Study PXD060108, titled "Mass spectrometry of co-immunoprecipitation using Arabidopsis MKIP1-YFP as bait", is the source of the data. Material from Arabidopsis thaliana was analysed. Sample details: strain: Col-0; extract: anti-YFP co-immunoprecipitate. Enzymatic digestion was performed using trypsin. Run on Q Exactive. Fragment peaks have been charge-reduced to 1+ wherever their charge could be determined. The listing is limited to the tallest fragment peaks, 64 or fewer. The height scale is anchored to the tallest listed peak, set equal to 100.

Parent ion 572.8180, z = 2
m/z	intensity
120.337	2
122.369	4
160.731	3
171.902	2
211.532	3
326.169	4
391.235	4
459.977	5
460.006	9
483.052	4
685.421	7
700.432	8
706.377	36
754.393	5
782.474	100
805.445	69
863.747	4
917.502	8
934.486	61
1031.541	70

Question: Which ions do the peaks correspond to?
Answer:
391.24	y3
706.38	y6
805.45	y7
934.49	y8
1031.54	y9
754.39	b7
326.17	internal PEV

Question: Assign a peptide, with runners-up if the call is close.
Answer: LPEVSLDMLK
Confidence: 0.99

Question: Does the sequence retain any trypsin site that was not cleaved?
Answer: Zero.

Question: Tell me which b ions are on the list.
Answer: b7.

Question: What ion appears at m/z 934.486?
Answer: The signal at m/z 934.486 corresponds to y8, namely the last 8 residues (EVSLDMLK), charge 1+.

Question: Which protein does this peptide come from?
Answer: Bidirectional sugar transporter SWEET11 (SWEET11, Q9SMM5), residues 233 to 242.